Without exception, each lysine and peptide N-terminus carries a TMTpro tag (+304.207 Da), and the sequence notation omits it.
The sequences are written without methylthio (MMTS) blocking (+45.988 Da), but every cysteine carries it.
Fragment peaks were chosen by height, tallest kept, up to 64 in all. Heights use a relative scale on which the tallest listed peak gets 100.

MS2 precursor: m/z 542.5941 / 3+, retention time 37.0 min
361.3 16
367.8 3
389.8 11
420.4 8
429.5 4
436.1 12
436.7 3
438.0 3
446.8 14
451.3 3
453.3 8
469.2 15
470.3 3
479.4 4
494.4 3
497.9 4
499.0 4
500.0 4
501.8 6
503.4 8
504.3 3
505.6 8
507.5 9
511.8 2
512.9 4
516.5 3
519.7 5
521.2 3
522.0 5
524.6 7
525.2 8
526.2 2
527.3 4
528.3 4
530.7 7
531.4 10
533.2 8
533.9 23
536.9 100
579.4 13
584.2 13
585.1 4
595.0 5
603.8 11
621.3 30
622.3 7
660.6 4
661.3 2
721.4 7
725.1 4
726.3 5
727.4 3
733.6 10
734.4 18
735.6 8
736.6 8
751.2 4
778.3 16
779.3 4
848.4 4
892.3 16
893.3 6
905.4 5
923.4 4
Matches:
1. DSNINGHDYMR	99%
Modified residues: only the fixed ones
Cleavages seen: 8 of 10
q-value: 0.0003
Protein's organism: Homo sapiens
Neutral mass: 1624.760 Da
Residues the ladder does not order: S2-N3, Y9-M10
Fragment matches: 536.9 is precursor-H2O+++, 621.3 is b3, 734.4 is b4, 361.3 is y5++, 892.3 is y7, 778.3 is y6, 469.2 is y3, 446.8 is y7++, 584.2 is y4, 579.4 is b8++, 603.8 is y10++, 389.8 is y6++, 420.4 is b1, 735.6 is b4 isotope, 721.4 is y5, 622.3 is b3 isotope, 893.3 is y7 isotope, 905.4 is b6, 726.3 is b10++, 585.1 is y4 isotope, 848.4 is b5, 779.3 is y6 isotope, 470.3 is y3 isotope

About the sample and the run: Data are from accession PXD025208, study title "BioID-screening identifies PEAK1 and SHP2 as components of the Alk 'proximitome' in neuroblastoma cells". Sample from Homo sapiens. Sample details: strain: neuroblastoma cell line expressing inducible ALK-BirA*; material: cells; extract: streptavidin pull-down of biotinylated proteins. The proteins had been digested by trypsin. How were the spectra acquired? On Orbitrap Fusion Lumos, using CID. Fragment m/z values are accurate only to about 0.5.